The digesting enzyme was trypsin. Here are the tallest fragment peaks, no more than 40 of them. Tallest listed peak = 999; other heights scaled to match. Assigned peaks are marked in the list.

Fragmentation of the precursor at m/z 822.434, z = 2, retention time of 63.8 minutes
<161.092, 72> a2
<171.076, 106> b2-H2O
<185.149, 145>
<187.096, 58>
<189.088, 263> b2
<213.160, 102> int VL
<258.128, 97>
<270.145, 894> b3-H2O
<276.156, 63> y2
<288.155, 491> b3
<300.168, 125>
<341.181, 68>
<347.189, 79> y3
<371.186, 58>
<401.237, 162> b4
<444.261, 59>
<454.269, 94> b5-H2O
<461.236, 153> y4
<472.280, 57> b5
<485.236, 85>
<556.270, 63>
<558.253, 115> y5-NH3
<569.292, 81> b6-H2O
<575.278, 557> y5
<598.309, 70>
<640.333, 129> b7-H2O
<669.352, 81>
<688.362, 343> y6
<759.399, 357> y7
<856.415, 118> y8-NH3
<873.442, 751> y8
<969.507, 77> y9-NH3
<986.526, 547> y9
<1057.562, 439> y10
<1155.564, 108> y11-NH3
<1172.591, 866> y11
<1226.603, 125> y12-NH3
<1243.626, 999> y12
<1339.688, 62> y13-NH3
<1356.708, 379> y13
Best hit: TSVLADALNAINNAEK
Estimated probability: 99%
Also possible: n/a
PTMs: none
Chemical formula: C69H118N20O26
Share of listed intensity explained: 90%
Backbone bonds with an ion: 13 of 15
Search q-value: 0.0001
Neutral mass: 1642.853 Da